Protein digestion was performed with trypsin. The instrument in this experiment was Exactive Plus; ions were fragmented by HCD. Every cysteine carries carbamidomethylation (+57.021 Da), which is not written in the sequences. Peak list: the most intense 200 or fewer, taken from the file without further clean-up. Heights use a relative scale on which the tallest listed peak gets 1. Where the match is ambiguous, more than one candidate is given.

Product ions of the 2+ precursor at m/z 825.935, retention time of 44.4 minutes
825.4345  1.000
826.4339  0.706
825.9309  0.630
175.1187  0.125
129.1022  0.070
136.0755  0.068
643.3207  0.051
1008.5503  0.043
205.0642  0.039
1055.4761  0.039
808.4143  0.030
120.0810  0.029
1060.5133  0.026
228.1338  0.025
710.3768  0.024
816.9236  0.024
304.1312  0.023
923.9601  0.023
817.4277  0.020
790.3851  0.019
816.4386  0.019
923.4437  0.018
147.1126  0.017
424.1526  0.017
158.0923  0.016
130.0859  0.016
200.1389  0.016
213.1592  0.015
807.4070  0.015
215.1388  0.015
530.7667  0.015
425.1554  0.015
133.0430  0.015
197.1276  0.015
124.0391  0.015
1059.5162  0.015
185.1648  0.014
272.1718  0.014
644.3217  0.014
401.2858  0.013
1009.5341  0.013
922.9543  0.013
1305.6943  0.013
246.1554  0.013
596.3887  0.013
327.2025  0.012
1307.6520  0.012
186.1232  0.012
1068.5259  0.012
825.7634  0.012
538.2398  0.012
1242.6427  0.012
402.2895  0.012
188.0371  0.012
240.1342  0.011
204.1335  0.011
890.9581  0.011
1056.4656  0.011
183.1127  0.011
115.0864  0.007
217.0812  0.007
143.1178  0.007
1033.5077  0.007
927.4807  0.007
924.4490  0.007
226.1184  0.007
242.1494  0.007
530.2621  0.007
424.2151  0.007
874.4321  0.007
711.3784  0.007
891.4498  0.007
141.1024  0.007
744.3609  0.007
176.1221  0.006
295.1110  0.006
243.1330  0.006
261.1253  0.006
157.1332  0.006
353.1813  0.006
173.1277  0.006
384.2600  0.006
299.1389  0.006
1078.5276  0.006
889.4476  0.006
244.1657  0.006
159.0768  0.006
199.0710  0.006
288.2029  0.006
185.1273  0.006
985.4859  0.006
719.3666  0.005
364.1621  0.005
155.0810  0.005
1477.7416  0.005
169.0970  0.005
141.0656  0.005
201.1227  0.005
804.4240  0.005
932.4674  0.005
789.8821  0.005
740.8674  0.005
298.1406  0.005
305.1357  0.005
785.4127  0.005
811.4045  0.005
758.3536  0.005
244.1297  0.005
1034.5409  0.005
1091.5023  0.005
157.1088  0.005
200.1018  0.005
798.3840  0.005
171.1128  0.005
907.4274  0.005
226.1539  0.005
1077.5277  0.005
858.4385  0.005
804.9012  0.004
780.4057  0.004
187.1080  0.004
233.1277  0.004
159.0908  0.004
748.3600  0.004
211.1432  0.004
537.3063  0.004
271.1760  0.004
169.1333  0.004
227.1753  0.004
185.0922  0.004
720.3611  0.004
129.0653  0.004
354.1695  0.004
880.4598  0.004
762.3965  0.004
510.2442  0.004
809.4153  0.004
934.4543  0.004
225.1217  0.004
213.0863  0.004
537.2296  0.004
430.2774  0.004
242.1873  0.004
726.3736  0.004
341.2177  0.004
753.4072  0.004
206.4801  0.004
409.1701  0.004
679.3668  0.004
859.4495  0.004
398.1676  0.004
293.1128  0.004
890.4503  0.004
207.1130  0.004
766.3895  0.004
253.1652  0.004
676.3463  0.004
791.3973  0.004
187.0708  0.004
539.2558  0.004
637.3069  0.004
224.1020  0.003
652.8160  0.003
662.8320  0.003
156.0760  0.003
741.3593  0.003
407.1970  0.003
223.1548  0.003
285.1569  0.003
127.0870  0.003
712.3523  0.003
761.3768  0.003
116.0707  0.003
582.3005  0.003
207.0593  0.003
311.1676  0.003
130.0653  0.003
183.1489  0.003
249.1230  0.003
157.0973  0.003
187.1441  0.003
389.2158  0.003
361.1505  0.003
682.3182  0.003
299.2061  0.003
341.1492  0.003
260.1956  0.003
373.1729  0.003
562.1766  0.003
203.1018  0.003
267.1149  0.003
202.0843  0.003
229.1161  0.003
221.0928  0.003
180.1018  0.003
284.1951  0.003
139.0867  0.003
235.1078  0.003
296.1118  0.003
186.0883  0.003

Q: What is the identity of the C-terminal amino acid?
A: R, arginine.

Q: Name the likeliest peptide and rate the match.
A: AGVVLRPAEDSFYAR (confident, 99%)

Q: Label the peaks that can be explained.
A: 826.4339 [parent(2+) 13C], 825.9309 [parent(2+)], 175.1187 [y1], 136.0755 [imm. Y], 643.3207 [y5], 1008.5503 [b10], 1055.4761 [y9], 120.0810 [imm. F], 228.1338 [b3], 816.9236 [parent-H2O(2+)], 817.4277 [parent-H2O(2+) 13C], 158.0923 [y1-NH3], 200.1389 [a3], 644.3217 [y5 13C], 246.1554 [y2], 596.3887 [b6], 327.2025 [b4], 1307.6520 [y11-NH3], 1242.6427 [b12], 176.1221 [y1 13C], 298.1406 [PAE internal], 758.3536 [y6], 157.1088 [y1-H2O], 129.0653 [b2], 398.1676 [SFY internal], 539.2558 [y4-NH3], 662.8320 [y11(2+)], 299.2061 [a4]

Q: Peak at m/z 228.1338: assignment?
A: m/z 228.1338 is labelled b3, which refers to the first 3 residues (AGV), charge 1+.